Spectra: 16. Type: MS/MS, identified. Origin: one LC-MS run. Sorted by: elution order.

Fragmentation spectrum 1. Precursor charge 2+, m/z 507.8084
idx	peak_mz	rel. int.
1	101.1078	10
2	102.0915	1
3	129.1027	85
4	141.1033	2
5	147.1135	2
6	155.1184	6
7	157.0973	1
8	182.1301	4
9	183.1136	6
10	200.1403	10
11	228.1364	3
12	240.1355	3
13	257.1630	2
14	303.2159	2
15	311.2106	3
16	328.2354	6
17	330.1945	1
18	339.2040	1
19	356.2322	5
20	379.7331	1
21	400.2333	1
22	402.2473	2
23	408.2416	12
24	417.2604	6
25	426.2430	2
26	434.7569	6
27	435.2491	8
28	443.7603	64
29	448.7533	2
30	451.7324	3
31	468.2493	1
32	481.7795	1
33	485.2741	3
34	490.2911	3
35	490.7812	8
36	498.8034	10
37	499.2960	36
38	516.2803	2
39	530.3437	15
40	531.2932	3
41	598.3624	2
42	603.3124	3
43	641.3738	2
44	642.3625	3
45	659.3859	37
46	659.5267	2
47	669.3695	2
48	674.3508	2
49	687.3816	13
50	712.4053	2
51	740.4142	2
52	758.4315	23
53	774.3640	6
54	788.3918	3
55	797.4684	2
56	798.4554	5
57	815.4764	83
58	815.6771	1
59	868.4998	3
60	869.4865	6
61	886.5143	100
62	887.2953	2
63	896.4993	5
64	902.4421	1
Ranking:
- KAGVEINRK (0.99)
Marked peaks: 886.5143 (y8); 129.1027 (y1-18); 815.4764 (y7); 443.7603 (y8(2+)); 659.3859 (y5); 499.2960 (p-17(2+)); 530.3437 (y4); 408.2416 (y7(2+)); 101.1078 (a1); 498.8034 (p-18(2+)); 200.1403 (b2); 435.2491 (y8-17(2+)); 328.2354 (a4); 434.7569 (b8(2+)); 183.1136 (b2-17); 869.4865 (y8-17); 417.2604 (y3); 356.2322 (b4); 798.4554 (y7-17); 182.1301 (b2-18); 642.3625 (y5-17); 240.1355 (b3-17); 485.2741 (b5); 868.4998 (b8); 426.2430 (b8-17(2+)); 641.3738 (y5-18); 598.3624 (b6); 257.1630 (b3); 303.2159 (y2); 797.4684 (y7-18); 147.1135 (y1); 712.4053 (b7); 339.2040 (b4-17); 400.2333 (y3-17); 379.7331 (y6(2+)); 468.2493 (b5-17); 330.1945 (y5(2+)); 157.0973 (int. GV)
Probable second peptide in the scan: LNNASGPTGGK (2+), giving 228.1364 (b2); 516.2803 (y6); 603.3124 (y7); 674.3508 (y8); 788.3918 (y9); 902.4421 (y10)

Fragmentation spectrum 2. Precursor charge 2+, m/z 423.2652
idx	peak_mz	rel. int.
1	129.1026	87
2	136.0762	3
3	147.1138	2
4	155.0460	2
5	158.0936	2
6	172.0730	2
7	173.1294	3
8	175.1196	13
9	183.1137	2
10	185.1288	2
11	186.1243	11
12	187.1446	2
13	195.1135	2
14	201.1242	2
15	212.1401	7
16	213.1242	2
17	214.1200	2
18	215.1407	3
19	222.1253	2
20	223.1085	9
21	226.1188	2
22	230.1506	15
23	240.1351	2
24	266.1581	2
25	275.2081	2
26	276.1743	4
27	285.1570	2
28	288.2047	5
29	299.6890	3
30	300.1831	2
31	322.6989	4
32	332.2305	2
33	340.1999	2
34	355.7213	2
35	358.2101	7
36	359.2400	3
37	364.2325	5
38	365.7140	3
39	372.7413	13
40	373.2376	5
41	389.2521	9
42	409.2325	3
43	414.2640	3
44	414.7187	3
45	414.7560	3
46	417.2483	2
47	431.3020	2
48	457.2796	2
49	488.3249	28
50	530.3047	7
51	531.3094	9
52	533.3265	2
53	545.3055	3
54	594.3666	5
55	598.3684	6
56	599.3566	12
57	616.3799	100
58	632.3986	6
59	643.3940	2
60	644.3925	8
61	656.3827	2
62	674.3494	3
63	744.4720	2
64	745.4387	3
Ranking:
- TKQVTLR (0.99)
Marked peaks: 616.3799 (y5); 488.3249 (y4); 230.1506 (b2); 175.1196 (y1); 372.7413 (y6(2+)); 599.3566 (y5-17); 389.2521 (y3); 212.1401 (b2-18); 358.2101 (b3); 598.3684 (y5-18); 288.2047 (y2); 414.2640 (p-18(2+)); 414.7560 (p-17(2+)); 173.1294 (int. VT-28); 299.6890 (y5-18(2+)); 215.1407 (int. TL); 201.1242 (int. VT); 187.1446 (int. TL-28); 340.1999 (b3-18); 300.1831 (y5-17(2+)); 744.4720 (y6); 183.1137 (int. VT-18); 457.2796 (b4); 213.1242 (b2-17); 158.0936 (y1-17)

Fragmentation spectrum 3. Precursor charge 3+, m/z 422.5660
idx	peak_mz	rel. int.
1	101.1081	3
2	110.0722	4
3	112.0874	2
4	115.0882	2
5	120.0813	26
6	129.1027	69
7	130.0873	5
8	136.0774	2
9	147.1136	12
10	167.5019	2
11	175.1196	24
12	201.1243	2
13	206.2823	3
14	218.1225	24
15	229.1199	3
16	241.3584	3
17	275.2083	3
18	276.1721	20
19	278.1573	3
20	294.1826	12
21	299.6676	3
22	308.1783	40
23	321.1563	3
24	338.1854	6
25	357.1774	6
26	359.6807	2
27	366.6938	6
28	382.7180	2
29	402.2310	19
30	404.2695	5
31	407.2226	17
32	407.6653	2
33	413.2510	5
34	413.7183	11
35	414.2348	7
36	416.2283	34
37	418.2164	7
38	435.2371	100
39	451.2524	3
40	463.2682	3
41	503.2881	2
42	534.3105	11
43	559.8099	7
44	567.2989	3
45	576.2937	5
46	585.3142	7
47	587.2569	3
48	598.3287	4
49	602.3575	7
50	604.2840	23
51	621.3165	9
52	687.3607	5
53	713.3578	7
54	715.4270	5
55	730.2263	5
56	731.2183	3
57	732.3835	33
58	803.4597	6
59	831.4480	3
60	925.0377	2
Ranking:
- FNRGEKVPYR (0.99)
Marked peaks: 435.2371 (y3); 416.2283 (b7(2+)); 732.3835 (b6); 120.0813 (imm(F)); 175.1196 (y1); 218.1225 (y3(2+)); 604.2840 (b5); 407.2226 (b7-18(2+)); 534.3105 (y4); 559.8099 (y9(2+)); 418.2164 (b3); 414.2348 (int. GEKV); 366.6938 (b6(2+)); 338.1854 (y2); 803.4597 (a7); 576.2937 (a5); 831.4480 (b7); 101.1081 (imm(K)); 229.1199 (b4-18(2+)); 587.2569 (b5-17); 321.1563 (y2-17); 112.0874 (imm(R-17)); 136.0774 (imm(Y))

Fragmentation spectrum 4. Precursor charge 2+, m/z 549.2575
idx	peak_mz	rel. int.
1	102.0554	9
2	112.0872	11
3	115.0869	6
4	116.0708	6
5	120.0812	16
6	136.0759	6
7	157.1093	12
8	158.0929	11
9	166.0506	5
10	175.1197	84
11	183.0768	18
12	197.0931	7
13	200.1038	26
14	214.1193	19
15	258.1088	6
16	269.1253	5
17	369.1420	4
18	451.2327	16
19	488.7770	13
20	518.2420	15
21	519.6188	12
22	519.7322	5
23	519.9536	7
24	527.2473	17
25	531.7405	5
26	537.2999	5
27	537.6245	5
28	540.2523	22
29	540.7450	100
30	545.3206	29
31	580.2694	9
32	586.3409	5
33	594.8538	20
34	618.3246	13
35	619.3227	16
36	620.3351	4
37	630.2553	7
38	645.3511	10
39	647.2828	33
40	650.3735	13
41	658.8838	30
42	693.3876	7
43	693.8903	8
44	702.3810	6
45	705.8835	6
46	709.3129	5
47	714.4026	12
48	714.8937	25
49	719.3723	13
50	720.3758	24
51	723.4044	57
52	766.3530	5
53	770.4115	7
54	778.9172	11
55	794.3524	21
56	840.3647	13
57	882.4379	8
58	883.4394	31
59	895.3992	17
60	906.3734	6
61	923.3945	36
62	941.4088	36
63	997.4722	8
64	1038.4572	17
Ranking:
- RTMEEFER (0.99)
Marked peaks: 540.7450 (p-17(2+)); 175.1197 (y1); 923.3945 (b7); 941.4088 (y7); 647.2828 (b5); 540.2523 (p-18(2+)); 794.3524 (b6); 895.3992 (a7); 120.0812 (imm(F)); 451.2327 (y3); 518.2420 (b4); 840.3647 (y6); 157.1093 (y1-18); 112.0872 (imm(R-17)); 158.0929 (y1-17); 102.0554 (imm(E)); 580.2694 (y4); 630.2553 (b5-17); 906.3734 (b7-17); 766.3530 (a6); 709.3129 (y5)

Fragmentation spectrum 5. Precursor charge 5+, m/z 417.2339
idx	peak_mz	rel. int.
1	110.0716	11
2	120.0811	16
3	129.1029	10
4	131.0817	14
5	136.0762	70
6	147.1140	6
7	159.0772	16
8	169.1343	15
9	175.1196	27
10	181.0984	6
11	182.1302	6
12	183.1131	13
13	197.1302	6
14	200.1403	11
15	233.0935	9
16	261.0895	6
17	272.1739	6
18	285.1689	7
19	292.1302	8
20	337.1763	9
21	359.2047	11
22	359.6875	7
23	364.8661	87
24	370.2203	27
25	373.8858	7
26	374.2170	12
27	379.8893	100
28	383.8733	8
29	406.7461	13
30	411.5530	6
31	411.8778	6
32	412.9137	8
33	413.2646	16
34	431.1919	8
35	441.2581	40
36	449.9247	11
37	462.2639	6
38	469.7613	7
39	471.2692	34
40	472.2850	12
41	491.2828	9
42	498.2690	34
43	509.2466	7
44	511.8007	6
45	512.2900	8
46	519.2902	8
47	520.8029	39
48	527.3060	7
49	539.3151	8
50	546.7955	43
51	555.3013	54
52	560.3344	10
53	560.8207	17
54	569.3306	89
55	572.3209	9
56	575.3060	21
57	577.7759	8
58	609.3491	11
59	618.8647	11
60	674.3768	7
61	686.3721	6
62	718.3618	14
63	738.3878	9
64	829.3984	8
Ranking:
- RVGGANYQVPVEVRPERR (0.99)
Marked peaks: 379.8893 (y9(3+)); 569.3306 (y9(2+)); 136.0762 (imm(Y)); 555.3013 (b6); 441.2581 (b5); 520.8029 (y8(2+)); 471.2692 (y7(2+)); 175.1196 (y1); 370.2203 (b4); 560.8207 (y9-17(2+)); 120.0811 (b2-17(2+)); 413.2646 (a5); 169.1343 (int. VP-28); 718.3618 (b7); 406.7461 (y6(2+)); 618.8647 (y10(2+)); 412.9137 (y10(3+)); 292.1302 (int. YQ); 829.3984 (b8-17); 512.2900 (y8-17(2+)); 527.3060 (a6); 674.3768 (y11-17(2+)); 359.6875 (b7(2+)); 197.1302 (int. VP); 511.8007 (y8-18(2+)); 462.2639 (y7-18(2+))

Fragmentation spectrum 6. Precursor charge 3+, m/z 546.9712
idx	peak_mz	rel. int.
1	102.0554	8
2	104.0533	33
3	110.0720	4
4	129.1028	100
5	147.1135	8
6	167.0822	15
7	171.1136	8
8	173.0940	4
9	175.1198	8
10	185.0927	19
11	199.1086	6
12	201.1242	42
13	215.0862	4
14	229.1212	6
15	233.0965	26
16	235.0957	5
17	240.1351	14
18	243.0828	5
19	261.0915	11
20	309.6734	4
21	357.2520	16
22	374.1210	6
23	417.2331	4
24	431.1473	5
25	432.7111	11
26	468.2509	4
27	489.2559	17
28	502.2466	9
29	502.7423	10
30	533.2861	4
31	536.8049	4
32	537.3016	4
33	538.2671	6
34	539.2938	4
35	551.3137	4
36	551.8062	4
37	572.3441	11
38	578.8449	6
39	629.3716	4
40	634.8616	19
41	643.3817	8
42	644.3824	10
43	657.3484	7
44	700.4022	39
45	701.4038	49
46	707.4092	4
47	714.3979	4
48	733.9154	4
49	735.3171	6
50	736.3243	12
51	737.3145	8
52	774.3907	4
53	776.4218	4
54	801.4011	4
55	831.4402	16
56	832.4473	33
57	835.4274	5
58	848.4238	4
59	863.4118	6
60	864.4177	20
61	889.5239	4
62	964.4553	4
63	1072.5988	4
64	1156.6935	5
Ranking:
- ATPTPVTAFAIKEHR (0.90)
Marked peaks: 634.8616 (y11(2+)); 102.0554 (imm(E)); 175.1198 (y1); 551.3137 (y4-18); 733.9154 (y13(2+)); 537.3016 (y9(2+) isotope); 173.0940 (b2); 536.8049 (y9(2+)); 1072.5988 (y9); 468.2509 (b5); 110.0720 (imm(H))
Probable second peptide in the scan: EMMGATNPLK (2+), giving 147.1135 (y1); 261.0915 (b2); 357.2520 (y3); 572.3441 (y5); 643.3817 (y6); 700.4022 (y7)

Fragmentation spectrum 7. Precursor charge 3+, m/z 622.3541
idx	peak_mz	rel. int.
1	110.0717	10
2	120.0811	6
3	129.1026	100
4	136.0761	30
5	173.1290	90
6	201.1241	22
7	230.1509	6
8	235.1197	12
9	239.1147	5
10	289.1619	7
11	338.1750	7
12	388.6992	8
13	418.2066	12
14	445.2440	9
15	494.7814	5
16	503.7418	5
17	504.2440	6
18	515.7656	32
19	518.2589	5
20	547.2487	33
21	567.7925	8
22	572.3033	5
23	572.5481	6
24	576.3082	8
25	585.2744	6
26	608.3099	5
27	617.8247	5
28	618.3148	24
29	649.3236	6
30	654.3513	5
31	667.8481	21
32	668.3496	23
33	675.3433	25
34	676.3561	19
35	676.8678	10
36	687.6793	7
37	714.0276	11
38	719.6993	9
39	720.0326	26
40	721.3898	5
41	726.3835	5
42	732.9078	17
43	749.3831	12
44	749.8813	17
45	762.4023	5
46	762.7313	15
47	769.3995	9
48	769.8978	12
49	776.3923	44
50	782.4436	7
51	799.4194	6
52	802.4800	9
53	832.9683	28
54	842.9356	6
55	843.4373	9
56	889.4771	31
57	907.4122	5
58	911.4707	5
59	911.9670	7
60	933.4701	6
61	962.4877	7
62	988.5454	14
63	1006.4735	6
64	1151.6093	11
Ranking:
- TVTVLYEEKGETLKVR (0.90)
Marked peaks: 173.1290 (a2); 136.0761 (imm(Y)); 832.9683 (y14(2+)); 668.3496 (y11-17(2+) isotope); 201.1241 (b2); 667.8481 (y11-17(2+)); 732.9078 (y12(2+)); 802.4800 (y7); 782.4436 (y13(2+))

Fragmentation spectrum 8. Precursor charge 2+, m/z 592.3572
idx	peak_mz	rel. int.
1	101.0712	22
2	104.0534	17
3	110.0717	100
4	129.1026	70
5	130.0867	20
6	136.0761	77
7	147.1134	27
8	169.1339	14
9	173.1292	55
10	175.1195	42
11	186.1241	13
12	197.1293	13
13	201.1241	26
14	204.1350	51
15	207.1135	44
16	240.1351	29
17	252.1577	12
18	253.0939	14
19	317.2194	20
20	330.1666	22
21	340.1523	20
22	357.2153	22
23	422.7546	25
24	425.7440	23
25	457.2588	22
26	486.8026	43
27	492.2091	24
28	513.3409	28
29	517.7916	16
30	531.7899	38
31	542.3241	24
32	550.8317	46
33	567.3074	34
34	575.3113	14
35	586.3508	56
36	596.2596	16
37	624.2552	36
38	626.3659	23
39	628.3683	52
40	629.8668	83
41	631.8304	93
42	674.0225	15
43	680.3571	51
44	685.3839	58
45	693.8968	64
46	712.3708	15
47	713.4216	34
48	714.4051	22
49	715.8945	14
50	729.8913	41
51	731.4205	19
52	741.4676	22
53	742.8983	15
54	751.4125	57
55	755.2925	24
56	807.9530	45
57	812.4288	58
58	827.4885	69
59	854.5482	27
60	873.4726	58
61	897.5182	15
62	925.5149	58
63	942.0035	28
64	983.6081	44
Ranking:
- SIELLPREVK (0.90)
Marked peaks: 129.1026 (y1-18); 173.1292 (a2); 147.1134 (y1); 854.5482 (y7); 201.1241 (b2); 741.4676 (y6); 357.2153 (y3-18); 330.1666 (b3); 130.0867 (y1-17)
Probable second peptide in the scan: LRLQDGELHAEPVLGK (3+), giving 204.1350 (y2); 317.2194 (y3); 513.3409 (y5); 626.3659 (b5); 713.4216 (y7); 812.4288 (b7); 925.5149 (b8)

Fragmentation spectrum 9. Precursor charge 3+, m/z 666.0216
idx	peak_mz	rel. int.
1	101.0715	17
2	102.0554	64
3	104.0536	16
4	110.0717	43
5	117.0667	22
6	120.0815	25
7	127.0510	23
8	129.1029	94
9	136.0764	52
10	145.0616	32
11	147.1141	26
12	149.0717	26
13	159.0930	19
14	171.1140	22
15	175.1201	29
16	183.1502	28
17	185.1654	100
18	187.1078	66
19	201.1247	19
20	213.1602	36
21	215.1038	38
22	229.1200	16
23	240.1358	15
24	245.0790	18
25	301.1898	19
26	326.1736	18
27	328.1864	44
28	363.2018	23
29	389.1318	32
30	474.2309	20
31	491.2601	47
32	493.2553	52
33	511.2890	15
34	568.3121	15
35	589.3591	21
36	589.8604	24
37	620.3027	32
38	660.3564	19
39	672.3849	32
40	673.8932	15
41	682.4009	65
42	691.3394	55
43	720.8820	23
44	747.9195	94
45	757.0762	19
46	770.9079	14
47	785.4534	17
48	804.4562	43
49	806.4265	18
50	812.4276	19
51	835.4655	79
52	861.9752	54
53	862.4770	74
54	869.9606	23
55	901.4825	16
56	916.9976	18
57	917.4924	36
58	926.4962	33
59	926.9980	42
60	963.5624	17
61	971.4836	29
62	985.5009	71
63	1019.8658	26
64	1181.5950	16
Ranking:
- GSEDIMWTIKFRNGTIK (0.99)
Marked peaks: 747.9195 (y12(2+)); 129.1029 (y1-18); 862.4770 (y14(2+) isotope); 682.4009 (y11(2+)); 102.0554 (imm(E)); 861.9752 (y14(2+)); 804.4562 (y13(2+)); 926.9980 (y15(2+) isotope); 917.4924 (y15-18(2+)); 926.4962 (y15(2+)); 389.1318 (b4); 145.0616 (b2); 147.1141 (y1); 120.0815 (imm(F)); 589.8604 (y10(2+) isotope); 127.0510 (b2-18); 117.0667 (a2); 589.3591 (y10(2+)); 201.1247 (y4-17(2+)); 159.0930 (imm(W)); 104.0536 (imm(M)); 673.8932 (y11-17(2+))

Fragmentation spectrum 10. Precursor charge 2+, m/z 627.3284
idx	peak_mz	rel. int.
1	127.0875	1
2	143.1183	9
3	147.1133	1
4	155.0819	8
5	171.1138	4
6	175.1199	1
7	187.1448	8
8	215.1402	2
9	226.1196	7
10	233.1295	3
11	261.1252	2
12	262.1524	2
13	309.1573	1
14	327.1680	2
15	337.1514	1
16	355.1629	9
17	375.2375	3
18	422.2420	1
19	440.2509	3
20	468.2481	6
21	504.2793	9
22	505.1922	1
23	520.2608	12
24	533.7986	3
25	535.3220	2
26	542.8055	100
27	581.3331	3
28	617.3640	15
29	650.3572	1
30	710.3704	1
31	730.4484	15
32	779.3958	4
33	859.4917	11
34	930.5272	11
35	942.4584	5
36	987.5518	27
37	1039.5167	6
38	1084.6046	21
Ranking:
- TLPYEDLGFAK (0.90)
Marked peaks: 520.2608 (y9(2+)); 187.1448 (a2); 1039.5167 (y9); 942.4584 (y8); 779.3958 (y7); 215.1402 (b2); 535.3220 (y5); 422.2420 (y4); 147.1133 (y1); 650.3572 (y6)

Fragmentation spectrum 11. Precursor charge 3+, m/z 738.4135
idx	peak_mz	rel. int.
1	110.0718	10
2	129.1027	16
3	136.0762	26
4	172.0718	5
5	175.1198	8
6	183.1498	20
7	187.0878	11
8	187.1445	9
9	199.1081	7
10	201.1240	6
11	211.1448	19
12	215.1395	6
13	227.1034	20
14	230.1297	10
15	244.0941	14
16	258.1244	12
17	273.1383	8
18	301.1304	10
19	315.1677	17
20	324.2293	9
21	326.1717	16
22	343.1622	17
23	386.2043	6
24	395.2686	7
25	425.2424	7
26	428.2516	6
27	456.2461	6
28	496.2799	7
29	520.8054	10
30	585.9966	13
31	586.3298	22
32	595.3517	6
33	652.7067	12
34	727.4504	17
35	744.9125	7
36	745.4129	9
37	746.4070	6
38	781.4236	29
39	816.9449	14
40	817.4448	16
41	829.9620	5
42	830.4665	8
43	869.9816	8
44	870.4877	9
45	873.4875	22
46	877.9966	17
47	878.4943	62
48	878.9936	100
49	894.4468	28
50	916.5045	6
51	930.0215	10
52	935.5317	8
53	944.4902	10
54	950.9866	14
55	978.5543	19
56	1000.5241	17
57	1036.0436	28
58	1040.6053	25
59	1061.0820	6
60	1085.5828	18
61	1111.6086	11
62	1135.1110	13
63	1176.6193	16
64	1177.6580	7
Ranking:
- AWPLLAPTWHPPISEELKK (0.90)
Marked peaks: 781.4236 (y13(2+)); 1040.6053 (y9); 873.4875 (y15(2+)); 978.5543 (y17(2+)); 129.1027 (y1-18); 817.4448 (y14(2+) isotope); 816.9449 (y14(2+)); 258.1244 (b2); 652.7067 (y17(3+)); 930.0215 (y16(2+)); 230.1297 (a2); 520.8054 (y9(2+)); 110.0718 (imm(H)); 1177.6580 (y10)

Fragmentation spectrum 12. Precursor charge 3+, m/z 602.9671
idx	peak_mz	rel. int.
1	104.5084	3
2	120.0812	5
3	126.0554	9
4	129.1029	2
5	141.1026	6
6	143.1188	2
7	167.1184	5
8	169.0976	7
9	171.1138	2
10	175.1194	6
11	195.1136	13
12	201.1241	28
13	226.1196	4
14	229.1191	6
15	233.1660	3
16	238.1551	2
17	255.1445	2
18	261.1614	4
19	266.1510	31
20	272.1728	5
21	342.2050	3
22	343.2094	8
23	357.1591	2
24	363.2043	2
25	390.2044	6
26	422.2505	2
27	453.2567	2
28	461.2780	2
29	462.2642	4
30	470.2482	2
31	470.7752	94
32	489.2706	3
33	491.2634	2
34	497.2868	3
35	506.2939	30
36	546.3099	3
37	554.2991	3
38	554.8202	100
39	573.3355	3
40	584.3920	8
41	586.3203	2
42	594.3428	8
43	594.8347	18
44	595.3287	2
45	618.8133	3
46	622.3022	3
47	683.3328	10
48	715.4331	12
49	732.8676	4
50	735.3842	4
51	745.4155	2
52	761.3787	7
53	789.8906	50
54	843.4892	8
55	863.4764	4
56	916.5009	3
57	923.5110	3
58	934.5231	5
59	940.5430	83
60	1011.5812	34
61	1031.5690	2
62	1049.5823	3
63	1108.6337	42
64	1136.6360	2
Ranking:
- DLGGVEEAYQEVWRR (0.99)
Marked peaks: 789.8906 (y13(2+)); 201.1241 (a2); 683.3328 (y10(2+)); 761.3787 (y12(2+)); 229.1191 (b2); 175.1194 (y1); 732.8676 (y11(2+)); 618.8133 (y9(2+)); 745.4155 (y5)

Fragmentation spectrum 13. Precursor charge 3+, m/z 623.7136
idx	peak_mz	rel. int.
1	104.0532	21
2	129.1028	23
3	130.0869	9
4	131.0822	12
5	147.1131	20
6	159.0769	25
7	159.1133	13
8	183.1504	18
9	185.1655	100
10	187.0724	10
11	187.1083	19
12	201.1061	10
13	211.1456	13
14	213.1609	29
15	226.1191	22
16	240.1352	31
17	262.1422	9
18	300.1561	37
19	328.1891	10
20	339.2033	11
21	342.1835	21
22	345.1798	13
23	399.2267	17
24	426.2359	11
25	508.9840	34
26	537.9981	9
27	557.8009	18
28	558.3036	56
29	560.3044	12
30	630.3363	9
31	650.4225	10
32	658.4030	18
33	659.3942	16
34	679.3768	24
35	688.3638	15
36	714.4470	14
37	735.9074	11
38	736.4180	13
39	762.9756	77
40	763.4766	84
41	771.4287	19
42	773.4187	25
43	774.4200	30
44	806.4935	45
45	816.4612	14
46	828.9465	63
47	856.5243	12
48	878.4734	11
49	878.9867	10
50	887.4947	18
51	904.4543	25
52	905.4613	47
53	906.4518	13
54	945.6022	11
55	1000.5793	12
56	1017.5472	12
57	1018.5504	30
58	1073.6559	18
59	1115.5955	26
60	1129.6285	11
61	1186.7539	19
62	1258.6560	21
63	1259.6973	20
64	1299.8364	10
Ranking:
- ASVSPQLLQTLKTELIK (0.90)
Marked peaks: 763.4766 (y13(2+) isotope); 762.9756 (y13(2+)); 806.4935 (y14(2+)); 240.1352 (b3-18); 159.0769 (b2); 129.1028 (y1-18); 147.1131 (y1); 1186.7539 (y10); 1073.6559 (y9); 714.4470 (y12(2+)); 345.1798 (b4); 131.0822 (a2); 426.2359 (int. SPQL); 339.2033 (int. PQL); 945.6022 (y8); 1299.8364 (y11); 650.4225 (y11(2+)); 537.9981 (y14(3+)); 130.0869 (y1-17)
Probable second peptide in the scan: MPLMDGLEALR (2+), giving 342.1835 (b3); 773.4187 (y7); 904.4543 (y8); 1017.5472 (y9)

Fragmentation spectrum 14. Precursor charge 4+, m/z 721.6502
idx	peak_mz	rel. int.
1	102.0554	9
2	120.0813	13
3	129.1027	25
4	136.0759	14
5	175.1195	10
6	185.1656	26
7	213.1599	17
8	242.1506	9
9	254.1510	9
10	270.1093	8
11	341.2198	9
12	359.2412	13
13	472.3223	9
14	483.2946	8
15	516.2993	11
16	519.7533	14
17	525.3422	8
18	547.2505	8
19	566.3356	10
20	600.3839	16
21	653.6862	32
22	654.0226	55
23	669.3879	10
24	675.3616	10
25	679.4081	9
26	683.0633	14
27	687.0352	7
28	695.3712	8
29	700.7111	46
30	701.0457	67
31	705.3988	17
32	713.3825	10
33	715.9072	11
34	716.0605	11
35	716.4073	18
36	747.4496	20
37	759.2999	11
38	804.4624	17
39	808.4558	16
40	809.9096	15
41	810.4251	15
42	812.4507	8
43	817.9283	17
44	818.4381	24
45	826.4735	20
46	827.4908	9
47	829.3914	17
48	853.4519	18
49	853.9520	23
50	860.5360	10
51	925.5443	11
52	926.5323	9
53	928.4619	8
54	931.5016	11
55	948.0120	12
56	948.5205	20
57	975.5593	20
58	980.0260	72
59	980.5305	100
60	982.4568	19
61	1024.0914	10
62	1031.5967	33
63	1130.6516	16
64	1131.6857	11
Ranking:
- VIAGLAATEVPGVAGM[+15.9949]SGGVVGGIVEMLGKK (0.90)
Marked peaks: 980.5305 (y21(2+) isotope); 980.0260 (y21(2+)); 654.0226 (y21(3+) isotope); 1031.5967 (y10); 653.6862 (y21(3+)); 185.1656 (a2); 129.1027 (y1-18); 853.9520 (y18(2+) isotope); 826.4735 (b9); 716.4073 (y15(2+) isotope); 853.4519 (y18(2+)); 804.4624 (y7); 705.3988 (y6); 817.9283 (y17(2+)); 213.1599 (b2); 808.4558 (b9-18); 1130.6516 (y11); 715.9072 (y15(2+)); 925.5443 (b10); 931.5016 (y20(2+)); 516.2993 (y10(2+)); 679.4081 (b8-18); 242.1506 (int. IAG); 254.1510 (int. VPG); 341.2198 (b4); 102.0554 (imm(E)); 525.3422 (b6)

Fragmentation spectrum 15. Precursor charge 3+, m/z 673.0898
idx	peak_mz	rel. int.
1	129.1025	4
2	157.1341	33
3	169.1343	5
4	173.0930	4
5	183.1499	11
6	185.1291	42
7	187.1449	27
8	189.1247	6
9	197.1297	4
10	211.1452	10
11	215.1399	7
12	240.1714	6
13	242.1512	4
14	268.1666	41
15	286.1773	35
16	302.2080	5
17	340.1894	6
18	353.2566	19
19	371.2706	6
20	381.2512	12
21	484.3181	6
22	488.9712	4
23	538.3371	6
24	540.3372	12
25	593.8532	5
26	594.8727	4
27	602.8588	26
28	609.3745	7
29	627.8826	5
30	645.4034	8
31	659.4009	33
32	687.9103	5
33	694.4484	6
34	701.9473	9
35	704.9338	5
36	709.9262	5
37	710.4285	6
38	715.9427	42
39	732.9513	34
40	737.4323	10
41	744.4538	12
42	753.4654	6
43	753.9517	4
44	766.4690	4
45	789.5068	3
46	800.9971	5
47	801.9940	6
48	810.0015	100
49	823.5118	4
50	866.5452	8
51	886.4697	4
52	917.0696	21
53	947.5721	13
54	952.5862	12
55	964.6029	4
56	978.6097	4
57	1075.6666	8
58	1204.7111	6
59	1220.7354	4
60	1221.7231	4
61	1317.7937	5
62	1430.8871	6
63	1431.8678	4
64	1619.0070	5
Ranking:
- IATIPLELRQPLKEILGI (0.90)
Marked peaks: 810.0015 (y14(2+)); 185.1291 (b2); 268.1666 (b3-18); 286.1773 (b3); 157.1341 (a2); 187.1449 (int. TI-28); 917.0696 (y16(2+)); 381.2512 (b4-18); 952.5862 (y17(2+)); 183.1499 (int. IP-28); 737.4323 (int. PLELRQ); 211.1452 (int. IP); 866.5452 (y15(2+)); 215.1399 (int. TI); 609.3745 (int. PLELR); 189.1247 (y2); 340.1894 (int. PLE); 801.9940 (b14(2+)); 484.3181 (int. LKEI); 800.9971 (y14-18(2+)); 302.2080 (y3); 704.9338 (y12(2+)); 1619.0070 (y14); 197.1297 (int. TI-18); 173.0930 (int. AT)

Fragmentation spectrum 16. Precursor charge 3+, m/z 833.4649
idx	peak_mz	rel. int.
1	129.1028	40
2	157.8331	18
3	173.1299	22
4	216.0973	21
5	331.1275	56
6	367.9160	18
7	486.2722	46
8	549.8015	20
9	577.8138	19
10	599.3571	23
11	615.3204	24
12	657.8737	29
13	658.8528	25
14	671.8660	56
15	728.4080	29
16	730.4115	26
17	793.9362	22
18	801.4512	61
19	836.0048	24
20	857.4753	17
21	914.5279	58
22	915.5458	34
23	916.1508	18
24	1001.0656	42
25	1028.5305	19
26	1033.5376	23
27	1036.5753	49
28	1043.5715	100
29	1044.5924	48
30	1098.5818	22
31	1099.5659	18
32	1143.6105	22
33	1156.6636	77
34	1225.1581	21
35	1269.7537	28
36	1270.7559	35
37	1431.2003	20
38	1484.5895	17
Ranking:
- RLTDIKNQEMLIEIAEELLAR (0.90)
Marked peaks: 1043.5715 (y9); 1156.6636 (y10); 801.4512 (y7); 914.5279 (y8); 671.8660 (b11(2+)); 486.2722 (b4); 1270.7559 (y11 isotope); 728.4080 (b12(2+)); 1269.7537 (y11); 730.4115 (y6); 615.3204 (b10(2+)); 599.3571 (b5); 1098.5818 (b9); 549.8015 (b9(2+))

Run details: The sample was sourced from Desulfofundulus sp. TPOSR. The sample: strain: TPOSR (DSM 110707); genome: GCF_011393055.1; material: cells; treatment: lactate (20 mM) as electron donor; time: mid-exponential phase. Digestion: trypsin. The fragmentation method was HCD, and the measurements were made on Orbitrap Exploris 480.